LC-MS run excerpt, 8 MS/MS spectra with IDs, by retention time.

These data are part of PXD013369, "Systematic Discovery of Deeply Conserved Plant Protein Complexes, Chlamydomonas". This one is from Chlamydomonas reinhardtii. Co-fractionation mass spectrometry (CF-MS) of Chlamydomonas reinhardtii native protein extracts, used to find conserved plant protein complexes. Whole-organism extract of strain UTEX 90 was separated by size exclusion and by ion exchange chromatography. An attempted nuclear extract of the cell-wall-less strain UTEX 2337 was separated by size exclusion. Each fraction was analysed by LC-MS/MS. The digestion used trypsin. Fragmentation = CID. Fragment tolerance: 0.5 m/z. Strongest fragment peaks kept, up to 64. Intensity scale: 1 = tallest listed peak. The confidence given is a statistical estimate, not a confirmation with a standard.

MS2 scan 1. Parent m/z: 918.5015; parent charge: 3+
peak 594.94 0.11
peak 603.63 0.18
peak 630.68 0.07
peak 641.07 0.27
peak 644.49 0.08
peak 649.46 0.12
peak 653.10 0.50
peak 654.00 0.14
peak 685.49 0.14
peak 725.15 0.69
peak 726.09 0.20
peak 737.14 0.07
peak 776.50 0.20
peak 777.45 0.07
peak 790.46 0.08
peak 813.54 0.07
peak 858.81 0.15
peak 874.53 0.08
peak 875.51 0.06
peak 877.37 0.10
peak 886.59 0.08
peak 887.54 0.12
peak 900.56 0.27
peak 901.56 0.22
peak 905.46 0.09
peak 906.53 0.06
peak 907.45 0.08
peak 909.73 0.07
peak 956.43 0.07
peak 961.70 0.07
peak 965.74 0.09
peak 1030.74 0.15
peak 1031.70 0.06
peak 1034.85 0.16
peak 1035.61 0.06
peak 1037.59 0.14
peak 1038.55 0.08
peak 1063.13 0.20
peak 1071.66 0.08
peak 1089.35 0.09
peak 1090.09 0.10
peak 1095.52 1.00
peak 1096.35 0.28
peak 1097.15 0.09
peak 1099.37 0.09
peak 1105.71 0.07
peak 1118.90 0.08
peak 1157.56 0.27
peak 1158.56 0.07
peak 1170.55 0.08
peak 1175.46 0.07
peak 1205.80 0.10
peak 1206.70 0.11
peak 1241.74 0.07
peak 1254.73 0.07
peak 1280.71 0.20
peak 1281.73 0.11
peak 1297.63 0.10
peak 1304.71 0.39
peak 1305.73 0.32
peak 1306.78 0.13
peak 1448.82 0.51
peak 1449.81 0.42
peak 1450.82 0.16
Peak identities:
685.49: y7
813.54: y8 +Q
1280.71: y12
641.07: y12++
1448.82: y14 +PA
725.15: y14++
858.81: y17++ +PAV
1099.37: y21++
1037.59: b9
1205.80: b11 +PA
603.63: b11++
1304.71: b12 +V
653.10: b12++
737.14: b14++ +PA
1034.85: b19++
1175.46: b22++ +PLA
776.50: b15-H2O++
961.70: b18-H2O++
1038.55: b9 isotope
1281.73: y12 isotope
1305.73: b12 isotope
1449.81: y14 isotope
Potential peptides:
1. NATLRPQQQPAVPAPELQQPLASAAR picked at isotope +1 (confidence 85%)
2. none of these (confidence 15%)
Molecular formula: C119H198N38O37 | Explained intensity: 47% | Species: Chlamydomonas reinhardtii | Observed mass: 2752.483 Da (M+1 peak) | Residues whose order the peaks leave open: N1-R5, P6-Q9, P10-A11, P13-A14, P15-Q18, P20-A22, S23-R26

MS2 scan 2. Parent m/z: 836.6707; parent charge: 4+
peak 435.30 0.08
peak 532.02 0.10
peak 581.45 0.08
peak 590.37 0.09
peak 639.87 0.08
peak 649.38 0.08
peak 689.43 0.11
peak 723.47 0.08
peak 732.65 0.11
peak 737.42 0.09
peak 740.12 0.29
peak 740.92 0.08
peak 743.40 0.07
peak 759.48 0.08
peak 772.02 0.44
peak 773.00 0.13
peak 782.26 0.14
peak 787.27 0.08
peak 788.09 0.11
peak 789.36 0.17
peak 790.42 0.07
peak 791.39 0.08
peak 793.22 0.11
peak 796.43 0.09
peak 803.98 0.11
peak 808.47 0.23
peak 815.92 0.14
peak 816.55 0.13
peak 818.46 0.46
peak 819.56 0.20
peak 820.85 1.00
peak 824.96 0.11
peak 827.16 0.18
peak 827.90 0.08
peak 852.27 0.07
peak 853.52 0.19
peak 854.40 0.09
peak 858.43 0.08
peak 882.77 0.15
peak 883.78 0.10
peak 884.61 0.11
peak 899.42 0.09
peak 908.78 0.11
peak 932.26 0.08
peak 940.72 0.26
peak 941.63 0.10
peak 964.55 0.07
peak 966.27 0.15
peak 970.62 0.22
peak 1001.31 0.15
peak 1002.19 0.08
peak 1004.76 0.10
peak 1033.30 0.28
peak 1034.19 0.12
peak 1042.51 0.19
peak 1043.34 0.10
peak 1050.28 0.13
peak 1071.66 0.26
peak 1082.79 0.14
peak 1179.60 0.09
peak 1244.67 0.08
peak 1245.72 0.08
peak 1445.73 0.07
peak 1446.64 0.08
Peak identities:
435.30: y3 +LM[Oxidation]R
649.38: y5 +VD
796.43: y6 +F
940.72: y16++
1004.76: y17++ +K
1033.30: y18++ +G
1082.79: y19++ +V
882.77: y24+++
1042.51: y29+++
1179.60: b12
590.37: b12++
639.87: b13++ +V
732.65: b15++ +GK
759.48: b22+++
793.22: b23+++ +T
1446.64: b15-NH3
723.47: b15-H2O++
853.52: y7 or b17++
966.27: y8 or y26+++
1245.72: b24++ or y23-H2O++
Potential peptides:
1. MSGGDHLHSGTVVGKLEGEREVTLGFVDLM[Oxidation]R picked at isotope +1 (confidence 99%)
Molecular formula: C142H232N42O47S2 | Explained intensity: 27% | Species: Chlamydomonas reinhardtii | Observed mass: 3342.654 Da (M+1 peak) | Residues whose order the peaks leave open: M1-S2, G3-L7, H8-V12, L16-V22, L24-G25, V27-D28, L29-R31

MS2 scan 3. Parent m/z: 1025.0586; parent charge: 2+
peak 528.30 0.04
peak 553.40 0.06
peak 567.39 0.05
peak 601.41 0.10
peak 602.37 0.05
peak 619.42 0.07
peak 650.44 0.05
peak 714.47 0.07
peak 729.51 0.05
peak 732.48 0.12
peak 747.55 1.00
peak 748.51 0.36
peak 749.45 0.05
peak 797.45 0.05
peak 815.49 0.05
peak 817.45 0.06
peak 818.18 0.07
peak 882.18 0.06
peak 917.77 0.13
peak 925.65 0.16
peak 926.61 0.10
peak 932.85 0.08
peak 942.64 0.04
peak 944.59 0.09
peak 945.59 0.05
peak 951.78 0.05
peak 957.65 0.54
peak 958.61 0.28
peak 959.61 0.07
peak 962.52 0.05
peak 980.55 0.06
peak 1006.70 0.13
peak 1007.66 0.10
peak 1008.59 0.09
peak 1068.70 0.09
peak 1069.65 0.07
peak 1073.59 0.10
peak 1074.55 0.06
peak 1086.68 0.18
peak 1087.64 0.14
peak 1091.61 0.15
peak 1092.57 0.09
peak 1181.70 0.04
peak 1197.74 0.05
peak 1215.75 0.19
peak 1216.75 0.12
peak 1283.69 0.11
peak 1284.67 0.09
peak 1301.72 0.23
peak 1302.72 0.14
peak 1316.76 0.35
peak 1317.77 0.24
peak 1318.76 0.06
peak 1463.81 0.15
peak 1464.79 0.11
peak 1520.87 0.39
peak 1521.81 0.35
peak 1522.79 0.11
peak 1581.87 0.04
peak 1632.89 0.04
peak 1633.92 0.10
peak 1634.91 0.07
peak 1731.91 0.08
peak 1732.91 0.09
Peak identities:
553.40: y5
650.44: y6 +P
747.55: y7 +P
957.65: y9 +PI
1086.68: y10 +E
1215.75: y11 +E
1316.76: y12 +T
1463.81: y13 +F
1520.87: y14 +G
1633.92: y15 +I
882.18: y16++ +E
917.77: y17++ +A
528.30: b5
732.48: b7 +GF
962.52: b9 +TE
1091.61: b10 +E
1301.72: b12 +PI
1632.89: b15 +PPH
1731.91: b16 +V
729.51: y7-H2O
1068.70: y10-H2O
1197.74: y11-H2O
567.39: b6-H2O
714.47: b7-H2O
815.49: b8-H2O
944.59: b9-H2O
1073.59: b10-H2O
1283.69: b12-H2O
748.51: y7 isotope
945.59: b9-H2O isotope
958.61: y9 isotope
1087.64: y10 isotope
1092.57: b10 isotope
1216.75: y11 isotope
1284.67: b12-H2O isotope
1302.72: b12 isotope
1317.77: y12 isotope
1464.79: y13 isotope
1521.81: y14 isotope
1634.91: y15 isotope
1732.91: b16 isotope
Potential peptides:
1. TLAEIGFTEEPIPPHVAVK picked at isotope +1 (confidence 99%)
Molecular formula: C95H150N22O28 | Explained intensity: 80% | Species: Chlamydomonas reinhardtii | Observed mass: 2048.103 Da (M+1 peak) | Residues whose order the peaks leave open: T1-L2, P11-I12, A17-K19

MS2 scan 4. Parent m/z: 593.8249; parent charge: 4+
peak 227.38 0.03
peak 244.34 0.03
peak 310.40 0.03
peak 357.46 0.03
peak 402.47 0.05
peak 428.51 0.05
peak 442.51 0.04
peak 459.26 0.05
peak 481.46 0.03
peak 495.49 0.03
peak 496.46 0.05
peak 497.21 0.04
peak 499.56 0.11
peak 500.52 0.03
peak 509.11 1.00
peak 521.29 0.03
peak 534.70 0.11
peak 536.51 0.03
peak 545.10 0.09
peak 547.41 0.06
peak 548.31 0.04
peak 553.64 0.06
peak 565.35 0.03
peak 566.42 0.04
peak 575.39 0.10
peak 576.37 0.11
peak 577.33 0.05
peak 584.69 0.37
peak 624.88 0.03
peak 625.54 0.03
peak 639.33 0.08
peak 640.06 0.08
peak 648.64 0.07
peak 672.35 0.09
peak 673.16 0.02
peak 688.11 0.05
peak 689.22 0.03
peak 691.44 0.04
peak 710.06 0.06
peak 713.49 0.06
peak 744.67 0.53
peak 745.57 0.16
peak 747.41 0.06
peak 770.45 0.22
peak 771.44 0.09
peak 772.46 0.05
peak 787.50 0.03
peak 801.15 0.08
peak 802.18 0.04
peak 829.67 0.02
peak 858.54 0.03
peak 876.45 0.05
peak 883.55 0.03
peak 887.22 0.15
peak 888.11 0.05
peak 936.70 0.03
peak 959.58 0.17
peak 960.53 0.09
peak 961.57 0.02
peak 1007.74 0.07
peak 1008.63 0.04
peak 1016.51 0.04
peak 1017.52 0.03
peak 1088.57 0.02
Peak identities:
244.34: y2 +PK
499.56: y5 +AAL
713.49: y7 +DV
770.45: y8 +G
883.55: y9 +L
640.06: y13++
639.33: b11++
744.67: b13++ +PL
801.15: b14++ +L
534.70: b14+++
829.67: b15++ +G
887.22: b16++ +D
936.70: b17++ +V
1007.74: b19++ +AA
672.35: b19+++
500.52: y5 isotope
771.44: y8 isotope
Potential peptides:
1. KKFEEAMDINAPLLGDVAALPK picked at isotope +2 (confidence 99%)
Molecular formula: C107H176N26O32S | Explained intensity: 33% | Species: Chlamydomonas reinhardtii | Observed mass: 2371.270 Da (M+2 peak) | Residues whose order the peaks leave open: K1-I9, N10-A11, P12-L13, P21-K22

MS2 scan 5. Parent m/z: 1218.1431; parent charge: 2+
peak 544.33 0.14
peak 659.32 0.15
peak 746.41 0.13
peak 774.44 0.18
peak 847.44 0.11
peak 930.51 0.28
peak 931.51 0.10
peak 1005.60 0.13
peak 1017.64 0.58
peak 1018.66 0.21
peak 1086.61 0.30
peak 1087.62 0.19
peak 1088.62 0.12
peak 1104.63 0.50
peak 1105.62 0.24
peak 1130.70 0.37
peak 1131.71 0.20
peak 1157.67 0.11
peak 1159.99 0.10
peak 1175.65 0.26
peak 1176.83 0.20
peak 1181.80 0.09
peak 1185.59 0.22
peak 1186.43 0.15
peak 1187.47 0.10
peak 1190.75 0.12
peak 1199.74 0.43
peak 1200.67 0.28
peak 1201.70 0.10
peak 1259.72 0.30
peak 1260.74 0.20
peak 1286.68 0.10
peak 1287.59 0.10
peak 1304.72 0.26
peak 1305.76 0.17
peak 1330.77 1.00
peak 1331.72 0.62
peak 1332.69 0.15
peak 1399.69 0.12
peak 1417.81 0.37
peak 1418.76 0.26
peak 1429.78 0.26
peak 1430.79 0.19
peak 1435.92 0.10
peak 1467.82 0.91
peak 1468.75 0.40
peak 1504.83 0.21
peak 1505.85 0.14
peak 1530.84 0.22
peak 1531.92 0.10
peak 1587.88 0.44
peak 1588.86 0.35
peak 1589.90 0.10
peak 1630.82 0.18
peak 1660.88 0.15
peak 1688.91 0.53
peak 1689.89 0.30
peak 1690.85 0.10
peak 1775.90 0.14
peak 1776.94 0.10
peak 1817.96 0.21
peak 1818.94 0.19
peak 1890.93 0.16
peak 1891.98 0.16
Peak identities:
544.33: y6
659.32: y7 +D
774.44: y8 +D
930.51: y10 +GV
1017.64: y11 +S
1130.70: y12 +L
1259.72: y13 +E
1330.77: y14 +A
1429.78: y15 +V
1530.84: y16 +T
1587.88: y17 +G
1688.91: y18 +T
1817.96: y19 +E
746.41: b6
847.44: b7 +T
1005.60: b9 +GT
1104.63: b10 +V
1175.65: b11 +A
1304.72: b12 +E
1417.81: b13 +L
1504.83: b14 +S
1660.88: b16 +GV
1775.90: b17 +D
1890.93: b18 +D
1086.61: b10-H2O
1157.67: b11-H2O
1286.68: b12-H2O
1399.69: b13-H2O
931.51: y10 isotope
1018.66: y11 isotope
1105.62: b10 isotope
1131.71: y12 isotope
1176.83: b11 isotope
1260.74: y13 isotope
1287.59: b12-H2O isotope
1305.76: b12 isotope
1331.72: y14 isotope
1418.76: b13 isotope
1430.79: y15 isotope
1505.85: b14 isotope
1531.92: y16 isotope
1588.86: y17 isotope
1689.89: y18 isotope
1776.94: b17 isotope
1818.94: y19 isotope
1891.98: b18 isotope
Potential peptides:
1. VKEFLETGTVAELSGVDDLAGVGK picked at isotope +1 (confidence 99%)
Molecular formula: C107H176N26O38 | Explained intensity: 75% | Species: Chlamydomonas reinhardtii | Observed mass: 2434.272 Da (M+1 peak) | Residues whose order the peaks leave open: V1-L5, G15-V16, L19-K24

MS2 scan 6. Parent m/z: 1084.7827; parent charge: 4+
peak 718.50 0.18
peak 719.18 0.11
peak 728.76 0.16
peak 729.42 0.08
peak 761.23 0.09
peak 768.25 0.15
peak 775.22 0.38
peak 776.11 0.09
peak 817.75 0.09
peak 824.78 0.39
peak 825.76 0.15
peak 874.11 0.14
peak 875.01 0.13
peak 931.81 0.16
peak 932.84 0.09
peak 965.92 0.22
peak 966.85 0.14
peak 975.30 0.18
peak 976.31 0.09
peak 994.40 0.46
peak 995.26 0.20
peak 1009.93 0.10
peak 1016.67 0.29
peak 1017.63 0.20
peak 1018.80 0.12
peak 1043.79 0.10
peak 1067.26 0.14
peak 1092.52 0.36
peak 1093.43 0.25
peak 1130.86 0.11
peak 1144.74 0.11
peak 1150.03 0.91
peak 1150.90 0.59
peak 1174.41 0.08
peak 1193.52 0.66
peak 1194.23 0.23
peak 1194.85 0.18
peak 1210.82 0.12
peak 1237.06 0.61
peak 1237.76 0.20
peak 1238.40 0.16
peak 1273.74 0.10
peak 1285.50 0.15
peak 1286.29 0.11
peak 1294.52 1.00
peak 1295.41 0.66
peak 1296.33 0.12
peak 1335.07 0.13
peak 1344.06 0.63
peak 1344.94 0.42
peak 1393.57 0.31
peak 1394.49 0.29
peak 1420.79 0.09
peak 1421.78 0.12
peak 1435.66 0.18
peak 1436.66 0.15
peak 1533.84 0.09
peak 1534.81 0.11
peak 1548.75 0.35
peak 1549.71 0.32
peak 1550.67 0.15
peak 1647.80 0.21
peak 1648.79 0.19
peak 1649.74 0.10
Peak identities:
1016.67: y8
1144.74: y9 +K
1273.74: y10 +E
1420.79: y11 +F
1533.84: y12 +L
994.40: y17++
1043.79: y18++ +V
1092.52: y19++ +P
728.76: y19+++
1150.03: y20++ +D
1193.52: y21++ +S
1294.52: y23++ +DS
1344.06: y24++ +V
1393.57: y25++ +V
1435.66: b12
718.50: b12++
1548.75: b13 +I
775.22: b13++
1647.80: b14 +V
874.11: b15++ +V
931.81: b16++ +D
975.30: b17++ +S
1174.41: b21++
1067.26: b19-H2O++
824.78: b14++ or y22+++
1237.06: y22++ or b33+++
1017.63: y8 isotope
1436.66: b12 isotope
1534.81: y12 isotope
1549.71: b13 isotope
1648.79: b14 isotope
Potential peptides:
1. YVEDSPEHSYDLIVVDSSDPVGPAEVLFEKPFFEALHR picked at isotope +3 (confidence 90%)
Molecular formula: C199H290N46O63 | Explained intensity: 61% | Species: Chlamydomonas reinhardtii | Observed mass: 4335.102 Da (M+3 peak) | Residues whose order the peaks leave open: Y1-L12, G22-V26, P31-R38

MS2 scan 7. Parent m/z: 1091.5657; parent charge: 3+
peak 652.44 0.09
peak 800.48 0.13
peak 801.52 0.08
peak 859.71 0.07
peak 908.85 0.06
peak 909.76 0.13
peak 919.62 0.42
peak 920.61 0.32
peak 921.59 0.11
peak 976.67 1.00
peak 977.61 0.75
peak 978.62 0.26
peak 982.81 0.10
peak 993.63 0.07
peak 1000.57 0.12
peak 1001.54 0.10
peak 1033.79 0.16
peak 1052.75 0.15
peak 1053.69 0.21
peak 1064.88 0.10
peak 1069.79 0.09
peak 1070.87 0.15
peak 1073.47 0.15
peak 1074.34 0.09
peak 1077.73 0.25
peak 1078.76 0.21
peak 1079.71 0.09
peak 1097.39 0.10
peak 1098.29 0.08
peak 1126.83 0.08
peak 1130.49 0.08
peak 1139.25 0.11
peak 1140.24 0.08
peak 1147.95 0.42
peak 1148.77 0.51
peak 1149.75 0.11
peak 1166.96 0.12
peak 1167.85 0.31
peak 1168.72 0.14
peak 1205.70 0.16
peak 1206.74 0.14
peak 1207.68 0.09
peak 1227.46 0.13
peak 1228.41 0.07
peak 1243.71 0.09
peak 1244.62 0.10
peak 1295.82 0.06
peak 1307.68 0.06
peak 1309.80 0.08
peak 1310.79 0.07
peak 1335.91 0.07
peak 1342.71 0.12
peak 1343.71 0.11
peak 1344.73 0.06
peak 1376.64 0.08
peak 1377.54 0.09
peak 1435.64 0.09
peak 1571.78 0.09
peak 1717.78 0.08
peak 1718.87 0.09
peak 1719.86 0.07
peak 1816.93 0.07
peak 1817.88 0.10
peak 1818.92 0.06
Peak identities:
652.44: y6
919.62: y9 +PAV
976.67: y10 +G
1077.73: y11 +T
1148.77: y12 +A
1205.70: y13 +G
800.48: b7
1000.57: b9 +AE
1243.71: b12 +SGV
1342.71: b13 +V
1717.78: b16 +DLF
859.71: b16++
1816.93: b17 +V
982.81: b18++ +F
1097.39: b21++ +TGA
1147.95: b22++ +T
1309.80: b26++
1126.83: y23-H2O++
1052.75: b20-H2O++
801.52: b7 isotope
977.61: y10 isotope
1078.76: y11 isotope
1149.75: y12 isotope
1206.74: y13 isotope
1343.71: b13 isotope
1718.87: b16 isotope
Potential peptides:
1. DVGTQWIAESGVVDLFVFTGATGPAVLASYAK picked at isotope +3 (confidence 85%)
2. none of these (confidence 15%)
Molecular formula: C151H229N35O46 | Explained intensity: 56% | Species: Chlamydomonas reinhardtii | Observed mass: 3271.675 Da (M+3 peak) | Residues whose order the peaks leave open: D1-I7, A8-E9, S10-V12, D14-F16, P24-V26, L27-K32

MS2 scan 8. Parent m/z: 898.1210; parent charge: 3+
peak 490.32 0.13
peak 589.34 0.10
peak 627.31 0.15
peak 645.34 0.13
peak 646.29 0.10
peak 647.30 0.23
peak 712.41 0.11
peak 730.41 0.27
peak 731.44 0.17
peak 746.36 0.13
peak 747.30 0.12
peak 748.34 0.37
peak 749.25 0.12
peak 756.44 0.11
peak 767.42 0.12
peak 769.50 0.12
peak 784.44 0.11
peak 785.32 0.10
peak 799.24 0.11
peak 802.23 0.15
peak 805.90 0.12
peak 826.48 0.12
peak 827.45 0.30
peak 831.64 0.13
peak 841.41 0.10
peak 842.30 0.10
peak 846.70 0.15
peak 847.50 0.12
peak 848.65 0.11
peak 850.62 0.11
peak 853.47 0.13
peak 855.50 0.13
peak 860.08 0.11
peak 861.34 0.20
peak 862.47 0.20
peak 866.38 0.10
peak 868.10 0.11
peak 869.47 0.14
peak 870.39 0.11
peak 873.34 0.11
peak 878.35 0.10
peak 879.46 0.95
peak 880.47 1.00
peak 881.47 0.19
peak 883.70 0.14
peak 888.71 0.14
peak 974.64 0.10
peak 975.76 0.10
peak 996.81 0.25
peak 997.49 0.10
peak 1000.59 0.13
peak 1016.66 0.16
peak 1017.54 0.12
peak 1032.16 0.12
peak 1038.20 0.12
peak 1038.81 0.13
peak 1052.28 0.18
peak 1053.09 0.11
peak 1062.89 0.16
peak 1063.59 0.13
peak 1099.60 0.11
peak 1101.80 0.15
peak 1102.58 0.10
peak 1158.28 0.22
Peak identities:
490.32: y4
589.34: y5 +V
846.70: y16++
1000.59: b9
1099.60: b10 +V
880.47: b16++
1016.66: b19++ +EAA
1052.28: b20++ +A
1158.28: b22++ +VL
853.47: b8-H2O
1101.80: b21++ or y21-H2O++
Potential peptides:
1. WIDGTQIGEVITGFDQEAAAVLMAR picked at isotope +1 (confidence 85%)
2. none of these (confidence 15%)
Molecular formula: C119H187N31O38S | Explained intensity: 23% | Species: Chlamydomonas reinhardtii | Observed mass: 2691.341 Da (M+1 peak) | Residues whose order the peaks leave open: W1-E9, I11-Q16, E17-A19, M23-R25